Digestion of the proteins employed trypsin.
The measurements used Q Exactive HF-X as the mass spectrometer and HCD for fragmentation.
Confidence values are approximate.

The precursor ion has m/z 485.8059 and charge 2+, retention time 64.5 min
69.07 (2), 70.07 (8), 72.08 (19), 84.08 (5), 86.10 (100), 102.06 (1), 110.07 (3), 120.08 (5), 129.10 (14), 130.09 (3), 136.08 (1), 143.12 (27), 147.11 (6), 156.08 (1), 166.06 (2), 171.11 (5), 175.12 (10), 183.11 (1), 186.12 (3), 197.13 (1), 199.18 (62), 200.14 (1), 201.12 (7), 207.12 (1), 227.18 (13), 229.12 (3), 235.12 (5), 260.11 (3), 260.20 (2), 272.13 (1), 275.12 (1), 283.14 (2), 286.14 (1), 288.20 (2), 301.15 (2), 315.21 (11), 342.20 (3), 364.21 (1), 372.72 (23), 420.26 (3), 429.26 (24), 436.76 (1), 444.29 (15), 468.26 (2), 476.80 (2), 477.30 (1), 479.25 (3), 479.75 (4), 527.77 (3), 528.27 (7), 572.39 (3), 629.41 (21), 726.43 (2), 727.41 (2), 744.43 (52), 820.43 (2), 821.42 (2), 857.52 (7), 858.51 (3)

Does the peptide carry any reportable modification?
No reportable modification.

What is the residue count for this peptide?
9 residues long.

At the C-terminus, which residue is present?
Arginine, R.

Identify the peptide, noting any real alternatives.
IIDGKGVLR - 99%

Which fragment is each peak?
72.08 -> imm V, 84.08 -> imm K-NH3, 86.10 -> imm L/I, 175.12 -> y1, 186.12 -> int. GK, 199.18 -> a2, 201.12 -> int. ID-CO, 227.18 -> b2, 229.12 -> int. ID, 286.14 -> int. IDG, 288.20 -> y2, 301.15 -> int. DGK, 315.21 -> y6++, 342.20 -> b3, 364.21 -> y7-NH3++, 372.72 -> y7++, 420.26 -> y8-H2O++, 429.26 -> y8++, 444.29 -> y4, 476.80 -> parent-H2O++, 572.39 -> y5, 629.41 -> y6, 726.43 -> y7-H2O, 727.41 -> y7-NH3, 744.43 -> y7, 857.52 -> y8